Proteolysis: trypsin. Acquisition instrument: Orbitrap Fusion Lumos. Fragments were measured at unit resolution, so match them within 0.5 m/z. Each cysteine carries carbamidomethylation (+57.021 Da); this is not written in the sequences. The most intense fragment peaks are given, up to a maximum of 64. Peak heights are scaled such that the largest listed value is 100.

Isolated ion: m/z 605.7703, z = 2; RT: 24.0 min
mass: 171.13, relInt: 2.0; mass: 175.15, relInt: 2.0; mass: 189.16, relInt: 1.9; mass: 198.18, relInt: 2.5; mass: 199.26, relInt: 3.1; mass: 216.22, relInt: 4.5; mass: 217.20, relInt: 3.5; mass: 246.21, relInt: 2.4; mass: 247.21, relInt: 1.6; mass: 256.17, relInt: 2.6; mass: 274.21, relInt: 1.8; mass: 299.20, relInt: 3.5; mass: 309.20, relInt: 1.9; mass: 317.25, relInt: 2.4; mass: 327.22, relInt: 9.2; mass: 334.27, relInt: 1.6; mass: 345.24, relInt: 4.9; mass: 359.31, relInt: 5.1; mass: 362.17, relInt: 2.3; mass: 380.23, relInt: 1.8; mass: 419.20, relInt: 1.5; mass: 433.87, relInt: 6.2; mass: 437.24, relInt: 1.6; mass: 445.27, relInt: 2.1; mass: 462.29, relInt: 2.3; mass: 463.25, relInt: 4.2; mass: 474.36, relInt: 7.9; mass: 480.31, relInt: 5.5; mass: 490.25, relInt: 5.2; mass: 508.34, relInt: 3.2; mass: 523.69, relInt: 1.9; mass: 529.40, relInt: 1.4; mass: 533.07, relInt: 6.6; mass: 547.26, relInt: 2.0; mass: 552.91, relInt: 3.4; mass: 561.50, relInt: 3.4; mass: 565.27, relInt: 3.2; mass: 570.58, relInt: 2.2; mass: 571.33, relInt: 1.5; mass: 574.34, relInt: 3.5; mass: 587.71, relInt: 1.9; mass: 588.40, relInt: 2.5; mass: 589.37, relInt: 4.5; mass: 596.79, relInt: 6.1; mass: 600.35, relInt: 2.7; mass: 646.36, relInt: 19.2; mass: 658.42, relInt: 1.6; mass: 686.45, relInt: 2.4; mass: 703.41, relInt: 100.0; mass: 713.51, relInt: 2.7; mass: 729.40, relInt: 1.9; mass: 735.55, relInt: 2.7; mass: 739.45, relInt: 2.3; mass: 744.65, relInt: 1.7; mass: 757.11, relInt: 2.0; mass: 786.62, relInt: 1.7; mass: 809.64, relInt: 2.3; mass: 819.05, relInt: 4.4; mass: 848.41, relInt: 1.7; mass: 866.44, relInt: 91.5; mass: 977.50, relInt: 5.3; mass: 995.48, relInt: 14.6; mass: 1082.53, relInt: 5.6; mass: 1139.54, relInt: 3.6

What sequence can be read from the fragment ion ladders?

The neutral mass calculated from the precursor m/z 605.7703 and charge 2+ is 1209.526 Da.

y series, read from the C-terminus, starting from water plus a proton (19.018):
y1 175.15: +156.13 = R
y2 246.21: +71.06 = A
y3 359.31: +113.10 = L/I
y4 474.36: +115.05 = D
y5 589.37: +115.01 = D
y6 646.36: +56.99 = G
y7 703.41: +57.05 = G
y8 866.44: +163.03 = Y
y9 995.48: +129.04 = E
y10 1082.53: +87.05 = S
y11 1139.54: +57.01 = G
Beyond the last y ion, up to the whole peptide (MH+): 70.99 = A

The b series goes from the N-terminus, and its starting value is a proton (1.007):
b? 216.22: +215.21 = tentatively K/Q + S, or N + T, order unknown
b? 345.24: +129.02 = E
b? 508.34: +163.10 = Y
b? 565.27: +56.93 = G

The assignment is AGSEYGGDDLAR, and calculation gives its mass as 1209.526 Da. Caveat: nothing in these steps tells L from I.

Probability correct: 0.99
What each peak is:
| m/z | ion |
|---|---|
| 175.15 | y1 |
| 246.21 | y2 |
| 359.31 | y3 |
| 474.36 | y4 |
| 589.37 | y5 |
| 646.36 | y6 |
| 703.41 | y7 |
| 866.44 | y8 |
| 433.87 | y8++ |
| 995.48 | y9 |
| 1082.53 | y10 |
| 1139.54 | y11 |
| 216.22 | b3 |
| 345.24 | b4 |
| 508.34 | b5 |
| 565.27 | b6 |
| 686.45 | y7-NH3 |
| 848.41 | y8-H2O |
| 977.50 | y9-H2O |
| 198.18 | b3-H2O |
| 327.22 | b4-H2O |
| 490.25 | b5-H2O |
| 547.26 | b6-H2O |
| 317.25 | a4 |
| 480.31 | a5 |
| 596.79 | p-H2O++ |